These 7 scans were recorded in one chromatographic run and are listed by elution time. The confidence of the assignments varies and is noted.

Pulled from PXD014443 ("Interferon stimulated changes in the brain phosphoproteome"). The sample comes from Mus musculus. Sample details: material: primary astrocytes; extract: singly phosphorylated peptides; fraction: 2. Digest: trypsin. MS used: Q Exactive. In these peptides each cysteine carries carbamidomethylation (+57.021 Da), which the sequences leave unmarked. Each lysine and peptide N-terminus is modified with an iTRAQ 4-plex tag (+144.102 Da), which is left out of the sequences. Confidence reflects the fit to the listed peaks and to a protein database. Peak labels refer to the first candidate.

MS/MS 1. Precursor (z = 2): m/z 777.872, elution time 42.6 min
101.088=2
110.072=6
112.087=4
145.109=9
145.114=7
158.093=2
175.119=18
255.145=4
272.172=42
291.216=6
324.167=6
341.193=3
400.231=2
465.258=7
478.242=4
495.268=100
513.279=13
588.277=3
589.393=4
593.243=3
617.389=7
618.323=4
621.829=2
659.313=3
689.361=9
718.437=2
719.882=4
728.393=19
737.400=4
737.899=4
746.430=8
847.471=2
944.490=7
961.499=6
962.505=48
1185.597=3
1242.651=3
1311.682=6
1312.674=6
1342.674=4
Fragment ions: 112.087 [immonium R-NH3], 145.109 [intact tag], 158.093 [y1-NH3], 175.119 [y1], 255.145 [y2-NH3], 272.172 [y2], 341.193 [y3-H3PO4], 495.268 [y5-H3PO4], 589.393 [a3], 593.243 [y5], 617.389 [b3], 618.323 [internal KETD], 718.437 [a4], 746.430 [b4], 847.471 [b5], 944.490 [b6-H2O], 962.505 [b6], 1185.597 [b9-H3PO4]
Putative IDs:
- EAKETDPGS(+79.97)PR | very strong, 99%
Monoisotopic mass: 1553.7330 Da; Protein: Vigilin (Hdlbp, Q8VDJ3); Residues: 936-946

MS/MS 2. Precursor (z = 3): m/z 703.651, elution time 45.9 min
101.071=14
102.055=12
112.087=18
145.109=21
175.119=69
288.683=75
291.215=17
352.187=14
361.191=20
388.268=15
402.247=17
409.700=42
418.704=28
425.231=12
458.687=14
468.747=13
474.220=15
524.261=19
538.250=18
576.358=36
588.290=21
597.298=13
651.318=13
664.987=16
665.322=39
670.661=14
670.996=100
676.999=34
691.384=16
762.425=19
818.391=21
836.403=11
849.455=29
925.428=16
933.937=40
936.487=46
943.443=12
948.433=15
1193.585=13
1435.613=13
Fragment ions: 101.071 [immonium Q], 102.055 [immonium E], 112.087 [immonium R-NH3], 145.109 [intact tag], 175.119 [y1], 288.683 [y3²⁺], 352.187 [b5-H3PO4²⁺], 402.247 [internal KE], 409.700 [b6-H3PO4²⁺], 425.231 [y6²⁺], 458.687 [b6²⁺], 468.747 [y7²⁺], 474.220 [b7-H3PO4²⁺], 524.261 [y8-NH3²⁺], 538.250 [b8-H3PO4²⁺], 576.358 [y3], 588.290 [y9-H2O²⁺], 597.298 [y9²⁺], 670.996 [precursor-H3PO4³⁺], 691.384 [y4], 762.425 [y5], 818.391 [b6-H3PO4], 849.455 [y6], 936.487 [y7], 1193.585 [y9], 1435.613 [b12-H3PO4]
Putative IDs:
- FARS(+79.97)DDEQSSADKER | strong, 90%
Monoisotopic mass: 2107.9415 Da; Protein: Aryl hydrocarbon receptor nuclear translocator (Arnt, P53762); Residues: 74-88

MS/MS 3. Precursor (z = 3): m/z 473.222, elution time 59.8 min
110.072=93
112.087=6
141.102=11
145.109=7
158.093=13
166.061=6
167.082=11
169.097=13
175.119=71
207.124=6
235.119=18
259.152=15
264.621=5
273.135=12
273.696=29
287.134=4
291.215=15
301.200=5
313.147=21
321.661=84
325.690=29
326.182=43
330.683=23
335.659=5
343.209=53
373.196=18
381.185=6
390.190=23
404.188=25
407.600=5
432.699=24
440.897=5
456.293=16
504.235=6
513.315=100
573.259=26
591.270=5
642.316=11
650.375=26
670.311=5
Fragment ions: 110.072 [immonium H], 112.087 [immonium R-NH3], 141.102 [internal PA-CO], 145.109 [intact tag], 158.093 [y1-NH3], 169.097 [internal PA], 175.119 [y1], 207.124 [internal PH-CO], 235.119 [internal PH], 259.152 [b1], 325.690 [y6²⁺], 326.182 [y3-NH3], 343.209 [y3], 373.196 [b2], 404.188 [b6-H3PO4²⁺], 432.699 [b7-H3PO4²⁺], 456.293 [y4], 504.235 [b3], 513.315 [y5], 573.259 [b4-H3PO4], 650.375 [y6], 670.311 [b5-H3PO4]
Putative IDs:
- NNMS(+79.97)PHGIPAR | very strong, 99%
Monoisotopic mass: 1416.6455 Da; Protein: Metastasis-associated protein MTA1 (Mta1, Q8K4B0); Residues: 446-456

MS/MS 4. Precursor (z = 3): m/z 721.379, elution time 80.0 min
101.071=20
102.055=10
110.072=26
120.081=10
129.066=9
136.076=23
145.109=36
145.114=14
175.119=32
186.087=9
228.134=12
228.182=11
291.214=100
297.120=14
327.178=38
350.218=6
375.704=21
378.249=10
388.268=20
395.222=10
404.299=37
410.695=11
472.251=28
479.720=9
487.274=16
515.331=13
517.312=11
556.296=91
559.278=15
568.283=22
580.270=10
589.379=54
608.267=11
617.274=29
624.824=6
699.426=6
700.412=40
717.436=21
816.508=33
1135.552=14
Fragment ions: 101.071 [immonium Q], 145.109 [intact tag], 186.087 [internal QG], 228.134 [internal NI], 291.214 [y1], 327.178 [b5-H3PO4²⁺], 375.704 [b6-H3PO4²⁺], 404.299 [y2], 487.274 [b3], 515.331 [y3-NH3], 556.296 [b4-H3PO4], 568.283 [b10-H3PO4²⁺], 580.270 [internal PPPSSN], 589.379 [y4], 608.267 [b10-H2O²⁺], 617.274 [b10²⁺], 624.824 [b11-H3PO4²⁺], 700.412 [y5-NH3], 717.436 [y5], 816.508 [y6], 1135.552 [b10-H3PO4]
Putative IDs:
- ARDS(+79.97)PPPSSNIVQGQIK | very strong, 99%
Monoisotopic mass: 2161.1136 Da; Protein: WD repeat-containing protein 7 (Wdr7, Q920I9); Residues: 932-948

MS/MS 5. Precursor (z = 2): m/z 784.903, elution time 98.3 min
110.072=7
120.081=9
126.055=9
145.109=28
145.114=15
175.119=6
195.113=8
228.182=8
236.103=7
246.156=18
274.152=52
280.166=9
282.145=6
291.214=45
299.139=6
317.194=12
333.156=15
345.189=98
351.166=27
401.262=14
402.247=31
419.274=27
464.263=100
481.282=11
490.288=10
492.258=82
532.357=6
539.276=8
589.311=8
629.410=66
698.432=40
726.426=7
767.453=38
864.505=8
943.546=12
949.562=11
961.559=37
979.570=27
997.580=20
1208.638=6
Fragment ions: 120.081 [immonium F], 145.109 [intact tag], 195.113 [internal PP], 246.156 [a1], 274.152 [b1], 282.145 [internal PPS], 291.214 [y1], 317.194 [a2], 345.189 [b2], 401.262 [y2-H2O], 402.247 [y2-NH3], 419.274 [y2], 464.263 [a3], 490.288 [y8-H3PO4²⁺], 492.258 [b3], 532.357 [y3], 539.276 [y8²⁺], 589.311 [b4], 629.410 [y4], 698.432 [y5-H3PO4], 979.570 [y8-H3PO4]
Putative IDs:
- EAFPPSS(+79.97)PLQK | strong, 95%
- EAFPPS(+79.97)SPLQK | very weak, 5%
Monoisotopic mass: 1567.7891 Da; Protein: Triple functional domain protein (Trio, Q0KL02); Residues: 2475-2485

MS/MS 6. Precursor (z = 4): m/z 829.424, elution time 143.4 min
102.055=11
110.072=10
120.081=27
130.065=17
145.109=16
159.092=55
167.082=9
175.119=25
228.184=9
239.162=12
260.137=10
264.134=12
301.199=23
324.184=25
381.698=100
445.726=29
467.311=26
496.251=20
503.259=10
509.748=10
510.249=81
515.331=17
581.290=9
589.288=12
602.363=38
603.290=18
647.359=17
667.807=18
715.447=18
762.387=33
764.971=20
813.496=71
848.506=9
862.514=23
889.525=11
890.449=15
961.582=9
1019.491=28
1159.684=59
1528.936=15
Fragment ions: 102.055 [immonium E], 120.081 [immonium F], 145.109 [intact tag], 159.092 [immonium W], 175.119 [y1], 260.137 [b1], 324.184 [b3²⁺], 381.698 [b4²⁺], 445.726 [b5²⁺], 467.311 [internal PPK], 503.259 [internal KDD], 510.249 [b6²⁺], 515.331 [y5], 602.363 [y6], 603.290 [b7²⁺], 647.359 [b3], 667.807 [b8²⁺], 715.447 [y7], 762.387 [b4], 764.971 [y13²⁺], 813.496 [y14²⁺], 862.514 [y8], 890.449 [b5], 961.582 [y9], 1019.491 [b6], 1159.684 [y11], 1528.936 [y13]
Putative IDs:
- DKDDQEWESTS(+79.97)PPKPTVFISGVIAR | moderate, 75%
- DKDDQEWES(+79.97)TSPPKPTVFISGVIAR | very weak, 20%
- DKDDQEWEST(+79.97)SPPKPTVFISGVIAR | very weak, 5%
Protein: Death-associated protein 1 (Dap, Q91XC8); Residues: 41-65

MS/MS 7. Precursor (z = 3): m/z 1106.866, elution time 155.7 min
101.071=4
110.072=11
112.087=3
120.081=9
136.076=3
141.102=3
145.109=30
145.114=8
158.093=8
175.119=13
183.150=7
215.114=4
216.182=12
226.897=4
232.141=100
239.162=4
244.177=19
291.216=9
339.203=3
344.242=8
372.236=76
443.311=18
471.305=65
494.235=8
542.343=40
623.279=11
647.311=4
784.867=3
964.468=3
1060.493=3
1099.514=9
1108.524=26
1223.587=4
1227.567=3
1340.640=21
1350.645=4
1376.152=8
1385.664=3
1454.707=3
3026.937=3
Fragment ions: 101.071 [immonium Q], 110.072 [immonium H], 112.087 [immonium R-NH3], 120.081 [immonium F], 145.109 [intact tag], 158.093 [y1-NH3], 175.119 [y1], 215.114 [y2-NH3], 216.182 [a1], 232.141 [y2], 244.177 [b1], 339.203 [internal PLQ], 344.242 [a2], 372.236 [b2], 443.311 [a3], 471.305 [b3], 494.235 [y4], 542.343 [b4], 623.279 [y5], 647.311 [internal PPLSHD], 784.867 [y13²⁺], 964.468 [y8], 1099.514 [y19-NH3²⁺]
Putative IDs:
- VQVAPLQGS(+79.97)PPLSHDDRGFEVIEEFDGR | moderate, 75%
- VQVAPLQGSPPLS(+79.97)HDDRGFEVIEEFDGR | very weak, 15%
Protein: Tight junction protein 2 (Tjp2, Q9Z0U1); Residues: 99-126